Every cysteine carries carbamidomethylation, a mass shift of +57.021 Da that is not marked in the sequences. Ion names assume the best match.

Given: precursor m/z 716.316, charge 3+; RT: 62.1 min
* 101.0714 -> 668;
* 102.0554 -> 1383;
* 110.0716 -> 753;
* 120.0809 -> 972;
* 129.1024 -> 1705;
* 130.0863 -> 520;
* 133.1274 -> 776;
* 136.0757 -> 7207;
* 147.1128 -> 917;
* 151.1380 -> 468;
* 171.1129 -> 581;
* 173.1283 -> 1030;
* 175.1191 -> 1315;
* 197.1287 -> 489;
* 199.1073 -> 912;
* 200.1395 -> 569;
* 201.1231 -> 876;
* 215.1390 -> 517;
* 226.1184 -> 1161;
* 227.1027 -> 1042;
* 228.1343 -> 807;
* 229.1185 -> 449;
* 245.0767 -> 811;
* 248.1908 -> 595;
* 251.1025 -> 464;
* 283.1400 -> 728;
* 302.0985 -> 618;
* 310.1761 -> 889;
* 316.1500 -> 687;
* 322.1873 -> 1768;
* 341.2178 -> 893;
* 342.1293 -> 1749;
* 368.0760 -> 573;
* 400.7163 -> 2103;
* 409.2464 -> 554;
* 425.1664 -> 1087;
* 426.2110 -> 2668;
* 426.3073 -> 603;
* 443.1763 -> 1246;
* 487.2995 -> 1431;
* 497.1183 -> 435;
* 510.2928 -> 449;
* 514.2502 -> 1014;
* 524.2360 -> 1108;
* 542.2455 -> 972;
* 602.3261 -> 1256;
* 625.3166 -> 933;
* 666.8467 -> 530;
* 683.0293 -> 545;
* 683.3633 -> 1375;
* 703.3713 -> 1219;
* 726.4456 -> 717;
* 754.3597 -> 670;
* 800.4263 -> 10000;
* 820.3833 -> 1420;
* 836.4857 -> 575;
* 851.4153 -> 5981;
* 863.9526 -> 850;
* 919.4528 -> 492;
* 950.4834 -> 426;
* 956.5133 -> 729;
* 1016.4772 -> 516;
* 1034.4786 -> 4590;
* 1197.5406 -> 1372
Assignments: 175.1191 is y1 | 487.2995 is y4 | 602.3261 is y5 | 703.3713 is y6 | 800.4263 is y7 | 400.7163 is y7++ | 956.5133 is y9 | 226.1184 is b2-H2O | 302.0985 is internal-ADD | 101.0714 is immonium Q | 102.0554 is immonium E
Peptide call: [Carbamyl]-SIDGTADDEDEGVPTDQAIR 0.90
PTMs: carbamylation on the N-terminus
Calculated mass: 2145.9298 Da
Cleavages seen: 6 of 19
Source protein: Sister chromatid cohesion protein PDS5 homolog B (PDS5B, Q9NTI5)
Organism: Homo sapiens
Measured neutral mass: 2145.926 Da

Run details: Organism: Homo sapiens. Conditions of this sample: material: T lymphocyte nuclei; extract: TiO2 phosphopeptide enrichment; silac mix: resting vs IL-2 stimulated 5 min. The proteins were cleaved with trypsin. Fragmented using HCD.